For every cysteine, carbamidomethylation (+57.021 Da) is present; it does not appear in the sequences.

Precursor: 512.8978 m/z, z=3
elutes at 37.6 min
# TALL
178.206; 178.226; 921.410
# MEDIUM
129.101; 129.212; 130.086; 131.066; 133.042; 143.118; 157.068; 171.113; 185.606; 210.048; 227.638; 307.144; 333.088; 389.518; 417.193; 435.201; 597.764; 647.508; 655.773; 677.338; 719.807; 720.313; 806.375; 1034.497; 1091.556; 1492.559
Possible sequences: {"VAGDCLDEK(gg)QCK": "99%"}
Monoisotopic mass: 1535.6708 Da
Error: +0.5 ppm
Matched intensity: 58%
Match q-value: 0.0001
Protein match: Leucine-rich repeat-containing protein 59 (LRRC59, Q96AG4)
Protein positions: 127-138
Measured neutral mass: 1535.672 Da
Peak annotations: 307.14 (y2) | 435.20 (y3) | 677.34 (y4) | 806.38 (y5) | 921.41 (y6) | 1034.50 (y7) | 597.76 (y8++) | 171.11 (b2) | 129.10 (y1-H2O) | 130.09 (y1-NH3) | 417.19 (y3-H2O) | 143.12 (a2) | 333.09 (internal GDC) | 133.04 (Imm-C(cam))

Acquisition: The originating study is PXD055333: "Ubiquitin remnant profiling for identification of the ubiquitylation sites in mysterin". Sample origin: Homo sapiens. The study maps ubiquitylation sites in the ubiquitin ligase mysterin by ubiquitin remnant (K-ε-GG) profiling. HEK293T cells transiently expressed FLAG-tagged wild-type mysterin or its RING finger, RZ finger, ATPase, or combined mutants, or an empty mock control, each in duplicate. Experimental condition: strain: HEK293T; material: cells; genotype: mysterin RING finger and RZ finger mutant (H4014N/H4509A) overexpression; extract: K-ε-GG ubiquitin remnant peptide enrichment. Peptides were produced with trypsin as the protease. Instrument: Orbitrap Fusion Lumos (fragmentation by HCD).